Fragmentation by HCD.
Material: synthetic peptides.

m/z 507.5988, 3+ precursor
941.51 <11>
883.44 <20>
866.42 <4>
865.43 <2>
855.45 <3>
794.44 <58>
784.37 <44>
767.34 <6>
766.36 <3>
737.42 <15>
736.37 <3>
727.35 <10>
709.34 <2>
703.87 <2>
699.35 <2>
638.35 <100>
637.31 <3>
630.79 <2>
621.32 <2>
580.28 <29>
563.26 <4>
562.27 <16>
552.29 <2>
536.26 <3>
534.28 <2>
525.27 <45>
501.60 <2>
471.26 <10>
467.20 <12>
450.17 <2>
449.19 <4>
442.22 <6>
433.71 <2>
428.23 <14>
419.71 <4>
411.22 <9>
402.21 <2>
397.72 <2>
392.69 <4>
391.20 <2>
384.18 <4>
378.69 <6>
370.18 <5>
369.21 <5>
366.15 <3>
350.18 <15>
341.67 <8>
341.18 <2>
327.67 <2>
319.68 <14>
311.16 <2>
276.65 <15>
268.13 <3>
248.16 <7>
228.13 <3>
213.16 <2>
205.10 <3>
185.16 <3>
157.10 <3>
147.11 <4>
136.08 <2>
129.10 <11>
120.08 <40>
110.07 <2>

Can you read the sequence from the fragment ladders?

The precursor m/z of 507.5988 at charge 3+ translates to a neutral mass of 1519.775 Da.

y series, C-terminal end first, starting from the mass of water plus a proton (19.018):
y1 147.11: +128.09 = K
y2 248.16: +101.05 = T
y3 411.22: +163.06 = Y
y4 525.27: +114.05 = N
y5 638.35: +113.08 = L/I
y6 737.42: +99.07 = V
y7 794.44: +57.02 = G
y8 941.51: +147.07 = F
The gap from the last y ion to the whole peptide (MH+) is 579.27, which corresponds to a gap (residues unknown)

b series, read from the N-terminus, starting from a proton (1.007):
b 366.15: +365.14 = a gap (residues unknown)
b 467.20: +101.05 = T
b 580.28: +113.08 = L/I
b 727.35: +147.07 = F
b 784.37: +57.02 = G
b 883.44: +99.07 = V

These steps get as far as <gap 365.14>TLFGVLNYTK, leaving the gaps open. Read L as L or I.

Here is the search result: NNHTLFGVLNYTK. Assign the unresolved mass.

- NNH: calculated 365.145, observed 365.14
Peptide mass: 1519.778 Da (calculated).

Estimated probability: 99%
Peak identities: 110.07 is H immonium; 120.08 is F immonium; 129.10 is y1-H2O; 136.08 is Y immonium; 147.11 is y1; 157.10 is internal GV; 185.16 is internal VL-CO; 205.10 is internal FG; 213.16 is internal VL; 228.13 is internal LN; 248.16 is y2; 311.16 is y5-NH3++; 319.68 is y5++; 366.15 is b3; 369.21 is y6++; 384.18 is b7-NH3++; 391.20 is internal LNY; 392.69 is b7++; 397.72 is y7++; 411.22 is y3; 433.71 is b8-NH3++; 442.22 is b8++; 449.19 is b4-H2O; 450.17 is b4-NH3; 467.20 is b4; 471.26 is y8++; 501.60 is p-H2O+++; 525.27 is y4; 552.29 is a5; 562.27 is b5-H2O; 563.26 is b5-NH3; 580.28 is b5; 621.32 is y5-NH3; 638.35 is y5; 699.35 is a6; 703.87 is y12++; 709.34 is b6-H2O; 727.35 is b6; 737.42 is y6; 766.36 is b7-H2O; 767.34 is b7-NH3; 784.37 is b7; 794.44 is y7; 855.45 is a8; 865.43 is b8-H2O; 866.42 is b8-NH3; 883.44 is b8; 941.51 is y8